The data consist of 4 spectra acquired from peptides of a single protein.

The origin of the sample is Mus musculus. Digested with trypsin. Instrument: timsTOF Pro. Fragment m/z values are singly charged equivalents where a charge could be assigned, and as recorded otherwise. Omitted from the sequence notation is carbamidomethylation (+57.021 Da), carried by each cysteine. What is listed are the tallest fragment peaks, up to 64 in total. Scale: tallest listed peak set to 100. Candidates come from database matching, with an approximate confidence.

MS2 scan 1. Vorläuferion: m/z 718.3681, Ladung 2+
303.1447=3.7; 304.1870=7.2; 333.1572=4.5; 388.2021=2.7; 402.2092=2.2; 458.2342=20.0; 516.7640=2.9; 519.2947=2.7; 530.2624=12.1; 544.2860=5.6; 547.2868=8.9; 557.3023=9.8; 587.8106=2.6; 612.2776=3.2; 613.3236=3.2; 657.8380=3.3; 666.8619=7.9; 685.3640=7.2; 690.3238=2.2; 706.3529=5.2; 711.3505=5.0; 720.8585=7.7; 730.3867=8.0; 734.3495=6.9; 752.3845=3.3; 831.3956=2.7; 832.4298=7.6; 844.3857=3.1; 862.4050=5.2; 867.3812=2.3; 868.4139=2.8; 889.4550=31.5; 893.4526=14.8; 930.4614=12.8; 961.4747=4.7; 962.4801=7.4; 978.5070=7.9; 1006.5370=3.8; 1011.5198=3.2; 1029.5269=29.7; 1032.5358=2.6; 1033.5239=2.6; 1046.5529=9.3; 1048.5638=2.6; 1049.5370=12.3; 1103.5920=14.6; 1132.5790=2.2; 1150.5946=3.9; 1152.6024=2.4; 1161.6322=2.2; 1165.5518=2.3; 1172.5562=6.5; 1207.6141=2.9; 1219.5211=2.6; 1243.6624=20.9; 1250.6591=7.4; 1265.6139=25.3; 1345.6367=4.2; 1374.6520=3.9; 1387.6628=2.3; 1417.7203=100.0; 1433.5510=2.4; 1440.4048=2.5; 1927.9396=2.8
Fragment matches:
y4 458.2342
y5 +V 557.3023
y6 +Q 685.3640
y7 +F 832.4298
y8 +G 889.4550
y9 +K[+86.0368] 1103.5920
y10 +F 1250.6591
b3 +QGF 333.1572
b4 +K[+86.0368] 547.2868
b8 978.5070
b9 +A 1049.5370
b4-NH3 530.2624
b6-NH3 734.3495
b7-NH3 862.4050
b8-NH3 961.4747
b9-NH3(2+) 516.7640
a4 519.2947
Candidates, best first:
- QGFK[+86.0368]GFQVAPDR (confidence 90%)

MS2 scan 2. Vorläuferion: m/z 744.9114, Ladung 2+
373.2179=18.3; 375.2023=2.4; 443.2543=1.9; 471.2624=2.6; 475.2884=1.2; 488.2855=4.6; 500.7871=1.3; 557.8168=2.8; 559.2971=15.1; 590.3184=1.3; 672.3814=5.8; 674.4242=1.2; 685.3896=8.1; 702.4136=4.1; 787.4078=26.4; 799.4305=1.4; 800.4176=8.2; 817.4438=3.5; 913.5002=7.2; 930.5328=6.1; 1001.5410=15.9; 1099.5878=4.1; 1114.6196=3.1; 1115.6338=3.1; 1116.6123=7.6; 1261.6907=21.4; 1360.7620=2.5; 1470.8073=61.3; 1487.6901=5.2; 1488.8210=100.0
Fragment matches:
y3 +PTR 373.2179
y4 +W 559.2971
y5 +I 672.3814
y6 +D 787.4078
y7 +K[+86.0368] 1001.5410
y8 +L 1114.6196
y8(2+) 557.8168
y9 +F 1261.6907
y10 +V 1360.7620
b3 +QVF 375.2023
b4 +L 488.2855
b5 +K[+86.0368] 702.4136
b6 +D 817.4438
b7 +I 930.5328
b8 +W 1116.6123
b4-NH3 471.2624
b5-NH3 685.3896
b6-H2O 799.4305
b6-NH3 800.4176
b7-NH3 913.5002
b8-NH3 1099.5878
a5 674.4242
precursor 1488.8210
internal FLK[+86.0368] 475.2884
internal FLK[+86.0368]D 590.3184
Candidates, best first:
- QVFLK[+86.0368]DIWPTR (confidence 90%)

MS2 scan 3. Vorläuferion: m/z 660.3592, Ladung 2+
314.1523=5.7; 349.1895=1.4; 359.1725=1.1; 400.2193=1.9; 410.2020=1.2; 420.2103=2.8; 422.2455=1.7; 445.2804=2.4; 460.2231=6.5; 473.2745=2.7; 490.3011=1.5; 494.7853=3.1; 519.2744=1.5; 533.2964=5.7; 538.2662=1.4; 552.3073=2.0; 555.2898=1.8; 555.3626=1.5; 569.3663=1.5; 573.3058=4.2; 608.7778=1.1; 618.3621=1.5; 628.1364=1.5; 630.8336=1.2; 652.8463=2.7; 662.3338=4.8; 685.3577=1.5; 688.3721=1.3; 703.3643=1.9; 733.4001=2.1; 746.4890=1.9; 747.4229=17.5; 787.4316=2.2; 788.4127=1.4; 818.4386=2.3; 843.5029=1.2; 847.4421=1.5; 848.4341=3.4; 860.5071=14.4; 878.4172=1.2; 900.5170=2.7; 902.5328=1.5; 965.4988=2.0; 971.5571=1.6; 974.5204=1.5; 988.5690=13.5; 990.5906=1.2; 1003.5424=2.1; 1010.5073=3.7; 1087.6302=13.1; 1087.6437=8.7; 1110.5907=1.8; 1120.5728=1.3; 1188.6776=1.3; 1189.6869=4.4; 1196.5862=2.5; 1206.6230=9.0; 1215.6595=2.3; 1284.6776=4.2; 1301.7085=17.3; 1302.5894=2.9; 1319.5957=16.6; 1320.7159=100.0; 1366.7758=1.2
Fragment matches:
y4 420.2103
y5 +L 533.2964
y6 +K[+86.0368] 747.4229
y7 +I 860.5071
y8 +Q 988.5690
y8(2+) 494.7853
y9 +V 1087.6302
y10 +T 1188.6776
b4 460.2231
b5 +I 573.3058
b6 +K[+86.0368] 787.4316
b7 +L 900.5170
y7-NH3(2+) 422.2455
y8-NH3 971.5571
b3-H2O 314.1523
b5-H2O 555.2898
internal QIK[+86.0368]L 569.3663
Candidates, best first:
- MTVQIK[+86.0368]LDTGK (confidence 90%)

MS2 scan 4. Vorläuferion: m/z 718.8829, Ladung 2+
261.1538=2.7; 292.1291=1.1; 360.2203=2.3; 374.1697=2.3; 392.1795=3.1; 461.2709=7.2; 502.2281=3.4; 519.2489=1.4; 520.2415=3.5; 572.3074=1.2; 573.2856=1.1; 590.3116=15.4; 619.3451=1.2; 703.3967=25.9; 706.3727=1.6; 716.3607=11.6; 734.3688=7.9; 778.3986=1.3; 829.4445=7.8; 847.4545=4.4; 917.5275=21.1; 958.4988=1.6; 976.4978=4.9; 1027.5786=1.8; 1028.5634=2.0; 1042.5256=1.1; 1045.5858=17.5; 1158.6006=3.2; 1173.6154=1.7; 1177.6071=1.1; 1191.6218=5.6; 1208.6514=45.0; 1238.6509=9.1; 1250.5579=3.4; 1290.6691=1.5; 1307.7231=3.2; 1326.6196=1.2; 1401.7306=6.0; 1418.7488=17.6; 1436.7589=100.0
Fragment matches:
y2 +NK 261.1538
y3 +V 360.2203
y4 +T 461.2709
y5 +E 590.3116
y6 +I 703.3967
y7 +K[+86.0368] 917.5275
y8 +Q 1045.5858
y9 +Y 1208.6514
y10 +V 1307.7231
b3 +EVY 392.1795
b4 +Q 520.2415
b5 +K[+86.0368] 734.3688
b6 +I 847.4545
b7 +E 976.4978
b10 +TVN 1290.6691
y5-H2O 572.3074
y5-NH3 573.2856
y8-H2O 1027.5786
y8-NH3 1028.5634
y9-NH3 1191.6218
b3-H2O 374.1697
b4-H2O 502.2281
b5-H2O 716.3607
b6-H2O 829.4445
b9-H2O 1158.6006
a5 706.3727
precursor 1436.7589
internal YQ 292.1291
internal YQK[+86.0368]I 619.3451
Candidates, best first:
- EVYQK[+86.0368]IETVNK (confidence 90%)

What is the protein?
Cytoplasmic aconitate hydratase (Aco1, P28271).

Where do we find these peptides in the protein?
QGFKGFQVAPDR (397-408), QVFLKDIWPTR (583-593), EVYQKIETVNK (611-621), MTVQIKLDTGK (847-857).

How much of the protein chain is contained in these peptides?
Coverage by residue: 45 of 889 (5%).